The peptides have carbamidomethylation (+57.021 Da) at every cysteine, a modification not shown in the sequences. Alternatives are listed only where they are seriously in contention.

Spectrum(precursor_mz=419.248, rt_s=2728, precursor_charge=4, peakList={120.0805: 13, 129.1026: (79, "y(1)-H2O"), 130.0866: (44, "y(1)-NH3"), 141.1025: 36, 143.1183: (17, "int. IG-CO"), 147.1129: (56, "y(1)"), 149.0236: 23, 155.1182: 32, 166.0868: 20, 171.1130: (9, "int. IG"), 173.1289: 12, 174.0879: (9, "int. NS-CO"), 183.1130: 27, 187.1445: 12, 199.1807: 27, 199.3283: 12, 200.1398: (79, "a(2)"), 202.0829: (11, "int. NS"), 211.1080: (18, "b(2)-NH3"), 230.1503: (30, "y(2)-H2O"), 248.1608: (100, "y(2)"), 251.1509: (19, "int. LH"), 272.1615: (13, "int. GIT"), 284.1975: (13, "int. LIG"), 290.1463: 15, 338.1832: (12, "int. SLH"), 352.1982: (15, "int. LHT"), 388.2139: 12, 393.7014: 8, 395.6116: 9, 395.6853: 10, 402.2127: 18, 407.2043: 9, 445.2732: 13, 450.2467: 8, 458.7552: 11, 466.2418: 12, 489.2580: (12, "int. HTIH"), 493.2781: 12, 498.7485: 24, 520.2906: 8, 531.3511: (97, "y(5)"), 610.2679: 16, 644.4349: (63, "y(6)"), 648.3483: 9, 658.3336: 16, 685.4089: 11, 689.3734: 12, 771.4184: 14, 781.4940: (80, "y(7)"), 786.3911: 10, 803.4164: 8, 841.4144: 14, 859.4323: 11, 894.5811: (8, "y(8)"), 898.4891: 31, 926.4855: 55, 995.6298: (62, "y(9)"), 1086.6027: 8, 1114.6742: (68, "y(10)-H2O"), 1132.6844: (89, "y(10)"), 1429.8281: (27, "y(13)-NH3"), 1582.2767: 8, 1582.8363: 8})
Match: NINSLHTIHLIGITK (0.99)
Modified residues: none | Elemental formula: C75H128N22O21 | Theoretical neutral mass: 1672.9624 Da | Matched intensity: 63% | Bond coverage: 8 of 14 | Source protein: D-alanine--D-alanine ligase (ddl, A0A0B7GXS3) | Measured neutral mass: 1672.963 Da

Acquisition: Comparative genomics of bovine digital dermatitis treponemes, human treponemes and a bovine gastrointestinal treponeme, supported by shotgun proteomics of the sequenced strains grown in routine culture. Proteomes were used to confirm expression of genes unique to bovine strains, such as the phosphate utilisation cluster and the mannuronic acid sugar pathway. Sample conditions: organism: Treponema phagedenis; material: cell pellet. The peptides come from proteins digested with trypsin. MS used: Q Exactive.